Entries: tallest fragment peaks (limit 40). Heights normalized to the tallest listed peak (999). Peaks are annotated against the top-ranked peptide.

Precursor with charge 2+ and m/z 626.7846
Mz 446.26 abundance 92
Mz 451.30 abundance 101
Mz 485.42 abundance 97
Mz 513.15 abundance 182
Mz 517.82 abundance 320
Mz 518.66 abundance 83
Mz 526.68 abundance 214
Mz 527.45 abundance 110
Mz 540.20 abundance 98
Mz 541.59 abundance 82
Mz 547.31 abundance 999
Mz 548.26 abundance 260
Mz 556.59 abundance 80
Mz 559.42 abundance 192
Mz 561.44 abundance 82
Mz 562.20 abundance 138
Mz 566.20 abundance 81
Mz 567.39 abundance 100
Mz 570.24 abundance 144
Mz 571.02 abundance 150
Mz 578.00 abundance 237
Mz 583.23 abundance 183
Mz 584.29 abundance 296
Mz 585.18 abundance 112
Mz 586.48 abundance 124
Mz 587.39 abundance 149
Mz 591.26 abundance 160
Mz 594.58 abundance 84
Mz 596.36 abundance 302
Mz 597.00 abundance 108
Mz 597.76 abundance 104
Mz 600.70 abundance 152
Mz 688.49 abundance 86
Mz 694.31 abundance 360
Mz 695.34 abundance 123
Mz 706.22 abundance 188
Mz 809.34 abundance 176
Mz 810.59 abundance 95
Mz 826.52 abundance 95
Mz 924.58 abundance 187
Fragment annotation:
547.31  y4
694.31  y5
809.34  y6
924.58  y7
559.42  b5
706.22  b6
517.82  y8-H2O 2+
548.26  y4 13C
695.34  y5 13C
Putative peptide: ISQDDFPQM[+15.9949]R
Conf.: confident, 99%
Mods: oxidation on M9 | Formula: C52H81N15O19S | Calculated monoisotopic mass: 1251.5554 Da | Error: -0.6 ppm | Explained intensity: 40% | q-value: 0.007 | Measured neutral mass: 1251.555 Da | Stretches of unproven order: I1-Q3, P7-R10

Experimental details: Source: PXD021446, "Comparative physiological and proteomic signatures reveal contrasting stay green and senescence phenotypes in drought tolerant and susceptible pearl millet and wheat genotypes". The study's record names Triticum aestivum and [Pennisetum] glaucum subsp. monodii. The sample: extract: total protein, SDS-PAGE pre-fractionated, in-gel tryptic digest. Digestion protease: trypsin. Instrument: LTQ Orbitrap Elite; fragmentation: CID. Fragments were measured at unit resolution, so match them within 0.5 m/z.